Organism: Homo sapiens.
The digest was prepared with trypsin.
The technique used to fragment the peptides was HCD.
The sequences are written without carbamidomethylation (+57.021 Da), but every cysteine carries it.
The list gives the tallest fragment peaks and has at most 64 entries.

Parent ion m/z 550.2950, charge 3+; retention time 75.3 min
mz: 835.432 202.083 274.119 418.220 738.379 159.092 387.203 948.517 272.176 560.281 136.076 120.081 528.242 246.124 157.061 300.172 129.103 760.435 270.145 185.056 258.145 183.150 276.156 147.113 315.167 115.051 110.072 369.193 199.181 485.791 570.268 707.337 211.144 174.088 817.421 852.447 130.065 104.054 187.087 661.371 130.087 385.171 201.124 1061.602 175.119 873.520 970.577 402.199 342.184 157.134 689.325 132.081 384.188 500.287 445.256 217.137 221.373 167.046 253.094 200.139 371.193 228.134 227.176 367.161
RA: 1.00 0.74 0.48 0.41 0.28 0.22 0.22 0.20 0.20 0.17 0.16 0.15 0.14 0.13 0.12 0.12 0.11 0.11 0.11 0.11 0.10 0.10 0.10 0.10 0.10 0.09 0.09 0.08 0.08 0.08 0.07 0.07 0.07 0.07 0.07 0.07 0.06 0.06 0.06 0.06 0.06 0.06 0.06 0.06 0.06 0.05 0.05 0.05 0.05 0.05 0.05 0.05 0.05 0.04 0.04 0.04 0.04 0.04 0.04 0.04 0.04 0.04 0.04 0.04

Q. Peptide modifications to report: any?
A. No, nothing to report.

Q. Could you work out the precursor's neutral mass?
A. By the relation M = (m/z − 1.00728) × 3, M is 1647.863 Da.

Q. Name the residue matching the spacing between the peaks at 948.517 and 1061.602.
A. The distance between the peaks is 113.085, which fits the residue mass of leucine or isoleucine (L/I), 113.084.

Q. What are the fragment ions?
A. 147.11 [y1+]; 276.16 [y2+]; 528.24 [y4+]; 738.38 [y6+]; 835.43 [y7+]; 418.22 [y7++]; 948.52 [y8+]; 1061.60 [y9+]; 202.08 [b2+]; 315.17 [b3+]; 402.20 [b4+]; 129.10 [y1-H2O+]; 130.09 [y1-NH3+]; 258.15 [y2-H2O+]; 187.09 [y3-H2O++]; 817.42 [y7-H2O+]; 185.06 [b2-NH3+]; 384.19 [b4-H2O+]; 385.17 [b4-NH3+]; 570.27 [b5-H2O+]; 174.09 [a2+]; 183.15 [internal LP-CO]; 199.18 [internal IL-CO]; 200.14 [internal NI-CO]; 201.12 [internal IS]; 211.14 [internal LP]; 227.18 [internal IL]; 228.13 [internal NI]; 246.12 [internal SW-CO]; 253.09 [internal HD]; 272.18 [internal WI-CO]; 274.12 [internal SW]; 300.17 [internal WI]; 369.19 [internal ISW-H2O]; 387.20 [internal ISW]; 445.26 [internal PPIH]; 500.29 [internal ISWI]; 560.28 [internal PPIHD]; 689.33 [internal PPIHDE]; 110.07 [imm H]; 159.09 [imm W]

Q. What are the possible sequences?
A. SNISWILPPIHDEK
Est. probability: 99%
Next best: n/a